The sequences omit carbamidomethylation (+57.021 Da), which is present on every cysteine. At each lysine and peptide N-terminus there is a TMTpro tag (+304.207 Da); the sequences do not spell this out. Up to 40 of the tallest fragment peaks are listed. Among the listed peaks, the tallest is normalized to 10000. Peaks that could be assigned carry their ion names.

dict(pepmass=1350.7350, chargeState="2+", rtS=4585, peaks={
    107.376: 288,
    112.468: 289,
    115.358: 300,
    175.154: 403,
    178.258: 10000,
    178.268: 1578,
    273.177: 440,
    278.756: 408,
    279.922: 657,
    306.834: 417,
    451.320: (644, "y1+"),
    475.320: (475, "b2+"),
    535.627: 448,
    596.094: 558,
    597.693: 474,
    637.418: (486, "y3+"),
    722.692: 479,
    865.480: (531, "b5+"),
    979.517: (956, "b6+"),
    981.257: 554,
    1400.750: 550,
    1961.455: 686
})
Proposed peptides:
* VAEFNNVTPLSEEEVTSVK (prob. 0.90)
Molecular formula: C107[13C]14H196N24[15N]4O40
Calculated monoisotopic mass: 2699.4515 Da
Error: +1.5 ppm
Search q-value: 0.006
Protein's organism: Mus musculus
Neutral mass: 2699.455 Da
Residues whose order the peaks leave open: V1-A2, E3-N5, V7-T16, S17-V18

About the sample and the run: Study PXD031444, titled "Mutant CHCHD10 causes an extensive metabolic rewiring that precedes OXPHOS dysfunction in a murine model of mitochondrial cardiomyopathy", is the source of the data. The sample was obtained from Mus musculus. The sample: material: heart. Proteolysis: trypsin. Acquisition details: instrument Orbitrap Fusion Lumos, fragmentation HCD.